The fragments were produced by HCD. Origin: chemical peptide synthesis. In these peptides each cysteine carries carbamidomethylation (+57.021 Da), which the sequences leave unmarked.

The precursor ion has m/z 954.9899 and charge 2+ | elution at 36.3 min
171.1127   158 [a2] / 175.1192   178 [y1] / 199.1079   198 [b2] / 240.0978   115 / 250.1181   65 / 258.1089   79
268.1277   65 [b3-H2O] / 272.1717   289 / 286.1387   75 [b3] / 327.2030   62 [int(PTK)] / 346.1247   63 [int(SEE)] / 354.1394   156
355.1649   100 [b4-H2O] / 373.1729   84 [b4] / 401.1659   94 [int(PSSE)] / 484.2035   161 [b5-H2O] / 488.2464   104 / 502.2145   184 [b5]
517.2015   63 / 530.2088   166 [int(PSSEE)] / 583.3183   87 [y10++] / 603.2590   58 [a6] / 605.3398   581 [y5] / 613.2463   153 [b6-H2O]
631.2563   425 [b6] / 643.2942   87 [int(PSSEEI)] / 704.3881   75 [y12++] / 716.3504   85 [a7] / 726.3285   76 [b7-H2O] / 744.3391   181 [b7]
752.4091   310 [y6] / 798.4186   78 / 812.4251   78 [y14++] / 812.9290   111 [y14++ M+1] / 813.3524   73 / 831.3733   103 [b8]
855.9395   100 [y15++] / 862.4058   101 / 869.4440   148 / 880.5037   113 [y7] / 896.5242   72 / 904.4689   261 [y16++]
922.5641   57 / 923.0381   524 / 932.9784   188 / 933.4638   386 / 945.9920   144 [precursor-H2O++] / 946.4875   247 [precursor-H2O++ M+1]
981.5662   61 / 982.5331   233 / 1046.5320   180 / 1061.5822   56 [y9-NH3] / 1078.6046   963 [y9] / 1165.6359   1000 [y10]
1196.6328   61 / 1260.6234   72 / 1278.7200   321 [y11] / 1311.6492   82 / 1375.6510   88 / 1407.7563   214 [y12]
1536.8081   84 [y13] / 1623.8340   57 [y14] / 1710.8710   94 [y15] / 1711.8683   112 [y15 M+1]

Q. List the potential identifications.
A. TPSSEEISPTKFPGLYR
Est. probability: 99%